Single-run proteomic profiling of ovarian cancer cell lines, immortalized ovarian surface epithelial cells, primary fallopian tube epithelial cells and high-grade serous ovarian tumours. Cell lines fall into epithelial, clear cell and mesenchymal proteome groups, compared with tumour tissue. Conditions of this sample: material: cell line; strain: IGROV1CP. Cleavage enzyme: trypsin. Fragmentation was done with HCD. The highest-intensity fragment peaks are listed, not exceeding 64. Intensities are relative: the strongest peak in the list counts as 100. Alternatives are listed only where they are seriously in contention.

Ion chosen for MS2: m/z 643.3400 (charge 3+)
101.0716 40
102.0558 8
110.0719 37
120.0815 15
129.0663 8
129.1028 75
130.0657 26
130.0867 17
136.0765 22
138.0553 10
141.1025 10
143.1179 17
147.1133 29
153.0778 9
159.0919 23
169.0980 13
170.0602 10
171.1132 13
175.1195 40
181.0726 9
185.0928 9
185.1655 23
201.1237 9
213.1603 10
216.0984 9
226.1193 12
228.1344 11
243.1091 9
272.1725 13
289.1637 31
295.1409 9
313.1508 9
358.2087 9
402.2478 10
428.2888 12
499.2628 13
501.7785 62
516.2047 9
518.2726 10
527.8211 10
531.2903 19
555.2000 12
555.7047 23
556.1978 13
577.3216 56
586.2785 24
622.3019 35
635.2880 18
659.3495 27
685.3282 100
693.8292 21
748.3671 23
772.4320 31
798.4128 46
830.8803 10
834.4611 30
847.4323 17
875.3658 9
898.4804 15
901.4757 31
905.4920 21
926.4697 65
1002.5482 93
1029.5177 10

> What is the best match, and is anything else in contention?
RQVDADLQPAGSLPHAPR
Est. probability: 0.90

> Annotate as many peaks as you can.
175.1195 y(1), 272.1725 y(2), 577.3216 y(5), 289.1637 y(5)++, 834.4611 y(8), 905.4920 y(9), 1002.5482 y(10), 501.7785 y(10)++, 499.2628 b(4), 685.3282 b(6), 798.4128 b(7), 926.4697 b(8), 898.4804 a(8), 129.0663 AG internal, 141.1025 PA-CO internal, 169.0980 PA internal, 201.1237 SL internal, 216.0984 AGS internal, 226.1193 QP internal, 228.1344 QV internal, 313.1508 PAGS internal, 101.0716 Q immonium, 110.0719 H immonium

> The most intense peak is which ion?
The peak at m/z 685.3282 is the ion b(6), which here means the first 6 residues (RQVDAD), charge 1+.

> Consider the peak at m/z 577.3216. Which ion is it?
m/z: 577.3216 | Ion: y(5) | Description: the last 5 residues (PHAPR), charge 1+

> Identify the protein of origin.
Chromosome transmission fidelity protein 18 homolog (CHTF18, Q8WVB6), residues 81 to 98.

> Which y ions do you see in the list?
y1, y2, y5, y8, y9 and y10.